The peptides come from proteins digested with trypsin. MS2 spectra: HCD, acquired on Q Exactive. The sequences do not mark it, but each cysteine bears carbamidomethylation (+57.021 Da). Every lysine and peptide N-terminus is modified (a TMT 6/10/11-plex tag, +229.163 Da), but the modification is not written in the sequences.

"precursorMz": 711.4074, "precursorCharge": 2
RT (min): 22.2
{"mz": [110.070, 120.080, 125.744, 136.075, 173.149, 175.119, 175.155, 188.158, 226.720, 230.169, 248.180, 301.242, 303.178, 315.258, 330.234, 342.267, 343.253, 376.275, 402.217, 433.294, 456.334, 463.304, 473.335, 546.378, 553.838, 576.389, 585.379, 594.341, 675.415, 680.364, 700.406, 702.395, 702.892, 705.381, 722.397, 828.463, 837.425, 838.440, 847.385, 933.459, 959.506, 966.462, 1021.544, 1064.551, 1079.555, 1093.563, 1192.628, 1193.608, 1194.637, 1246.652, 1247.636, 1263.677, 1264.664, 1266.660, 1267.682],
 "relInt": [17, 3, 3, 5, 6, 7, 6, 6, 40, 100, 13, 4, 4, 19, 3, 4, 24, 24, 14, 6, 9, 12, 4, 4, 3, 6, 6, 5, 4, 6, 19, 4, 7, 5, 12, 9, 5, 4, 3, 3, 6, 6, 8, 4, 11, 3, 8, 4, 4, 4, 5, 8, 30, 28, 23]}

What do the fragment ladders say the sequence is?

The neutral mass is 1420.800 Da for the 2+ precursor at m/z 711.4074.

y-ion series, C-terminus onward, starting at 19.018 (water plus a proton):
y1 376.275: +357.257 = K(+229.16)
y2 463.304: +87.029 = S
y3 594.341: +131.037 = M
y4 722.397: +128.056 = Q
y5 837.425: +115.028 = D
y6 966.462: +129.037 = E
y7 1079.555: +113.093 = L/I
Step from the last y ion to MH+: 342.25 = L/I with the terminal +229.16

b series, N-terminal residue first, counted from a proton (1.007):
b1 343.253: +342.246 = L/I with the terminal +229.16
b2 456.334: +113.081 = L/I
b3 585.379: +129.045 = E
b4 700.406: +115.027 = D
b5 828.463: +128.057 = Q
b6 959.506: +131.043 = M
Going from the last b ion to the whole peptide (MH+ minus water): 444.29 = a gap that may be K(+229.16) + S (this step gives no order)

This spectrum was matched to ILEDQMSK, which has a computed mass of 1420.800 Da. The mass differences alone cannot distinguish L from I.

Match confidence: 0.99
Ion assignments: cleaved tag at 230.169, a1 at 315.258, b1 at 343.253, y1 at 376.275, b2 at 456.334, y2 at 463.304, b3 at 585.379, y3 at 594.341, b4 at 700.406, precursor-H2O++ at 702.395, precursor-NH3++ at 702.892, y4-NH3 at 705.381, y4 at 722.397, b5 at 828.463, y5 at 837.425, y5 iso1 at 838.440, b6 at 959.506, y6 at 966.462, y7 at 1079.555